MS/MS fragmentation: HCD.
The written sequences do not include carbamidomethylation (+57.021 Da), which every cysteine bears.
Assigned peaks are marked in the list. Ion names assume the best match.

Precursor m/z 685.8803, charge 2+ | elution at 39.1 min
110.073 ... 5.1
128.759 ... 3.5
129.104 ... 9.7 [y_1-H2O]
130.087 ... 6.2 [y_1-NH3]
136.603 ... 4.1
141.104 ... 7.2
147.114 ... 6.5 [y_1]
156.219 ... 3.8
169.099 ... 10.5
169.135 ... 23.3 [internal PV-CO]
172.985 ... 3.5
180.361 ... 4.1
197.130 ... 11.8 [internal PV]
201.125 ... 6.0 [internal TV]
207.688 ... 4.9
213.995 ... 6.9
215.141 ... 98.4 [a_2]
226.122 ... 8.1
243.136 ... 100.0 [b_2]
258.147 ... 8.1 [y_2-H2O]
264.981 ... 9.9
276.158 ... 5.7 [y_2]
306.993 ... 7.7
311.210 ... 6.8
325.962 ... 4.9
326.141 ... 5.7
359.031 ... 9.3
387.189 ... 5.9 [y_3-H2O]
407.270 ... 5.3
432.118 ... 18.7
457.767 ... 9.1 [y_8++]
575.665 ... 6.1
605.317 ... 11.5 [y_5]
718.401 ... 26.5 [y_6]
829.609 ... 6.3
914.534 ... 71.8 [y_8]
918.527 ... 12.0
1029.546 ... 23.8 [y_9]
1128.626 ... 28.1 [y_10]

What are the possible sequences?
IEVDPVLTVEEK 99%

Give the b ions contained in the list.
b2.

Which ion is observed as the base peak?
The peak at m/z 243.136 belongs to b_2, i.e. the first 2 residues (IE), charge 1+.

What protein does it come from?
Cytosolic 5'-nucleotidase 3A (NT5C3A, Q9H0P0), residues 134 to 145.

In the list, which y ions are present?
y1, y2, y5, y6, y8, y9 and y10.